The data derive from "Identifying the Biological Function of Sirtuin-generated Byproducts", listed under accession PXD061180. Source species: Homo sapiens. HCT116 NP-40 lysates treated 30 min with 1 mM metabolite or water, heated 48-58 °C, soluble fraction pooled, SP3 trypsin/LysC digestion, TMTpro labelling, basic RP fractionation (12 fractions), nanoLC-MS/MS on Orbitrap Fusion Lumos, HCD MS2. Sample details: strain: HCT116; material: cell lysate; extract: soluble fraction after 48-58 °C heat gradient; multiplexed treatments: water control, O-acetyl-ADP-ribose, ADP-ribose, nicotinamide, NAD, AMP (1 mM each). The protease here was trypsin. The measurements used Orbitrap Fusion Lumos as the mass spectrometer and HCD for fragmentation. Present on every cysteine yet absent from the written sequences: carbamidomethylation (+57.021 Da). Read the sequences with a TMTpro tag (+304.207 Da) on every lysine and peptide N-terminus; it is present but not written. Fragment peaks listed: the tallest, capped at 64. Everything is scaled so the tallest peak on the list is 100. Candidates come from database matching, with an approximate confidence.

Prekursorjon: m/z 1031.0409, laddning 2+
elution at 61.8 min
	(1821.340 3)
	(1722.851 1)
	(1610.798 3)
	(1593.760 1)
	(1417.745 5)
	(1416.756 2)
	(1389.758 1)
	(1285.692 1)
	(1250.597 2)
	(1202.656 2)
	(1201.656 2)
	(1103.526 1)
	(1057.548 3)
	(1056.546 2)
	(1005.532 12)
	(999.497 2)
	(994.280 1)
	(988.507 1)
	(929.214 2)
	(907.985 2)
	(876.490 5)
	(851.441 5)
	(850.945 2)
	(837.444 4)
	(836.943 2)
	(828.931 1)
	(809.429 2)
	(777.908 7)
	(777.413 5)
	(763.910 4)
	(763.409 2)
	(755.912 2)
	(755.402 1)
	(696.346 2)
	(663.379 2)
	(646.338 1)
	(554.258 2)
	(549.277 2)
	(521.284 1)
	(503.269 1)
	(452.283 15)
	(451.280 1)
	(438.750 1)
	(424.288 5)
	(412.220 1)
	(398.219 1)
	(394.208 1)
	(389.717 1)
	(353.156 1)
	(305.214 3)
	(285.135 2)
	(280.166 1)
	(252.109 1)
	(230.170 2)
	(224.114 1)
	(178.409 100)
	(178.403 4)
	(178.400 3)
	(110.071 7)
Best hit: FPNNVEPVTNHFITQ [very high, 99%]
Calculated mass: 2060.0652 Da
Precursor error: +1.0 ppm
Backbone bonds with an ion: 7 of 14
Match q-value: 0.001
Source protein: Importin-7 (IPO7, O95373)
Protein positions: 806-820
Neutral mass: 2060.067 Da
Termini: one end was not made by the enzyme
Residues the ladder does not order: P2-N3, N4-V5, P7-V8, T9-N10, H11-F12, I13-Q15
Explained peaks: [(110.071, "immonium H"), (305.214, "cleaved tag"), (353.156, "int(TNH)"), (398.219, "int(HFI)"), (412.220, "int(PVTN)"), (424.288, "a1"), (452.283, "b1"), (549.277, "int(PVTNH)"), (554.258, "int(PNNVE)"), (663.379, "b3"), (696.346, "int(PVTNHF)"), (850.945, "b12^2"), (876.490, "b5"), (988.507, "b6-17"), (1005.532, "b6"), (1056.546, "y9"), (1201.656, "b8"), (1202.656, "b8 13C"), (1416.756, "b10")]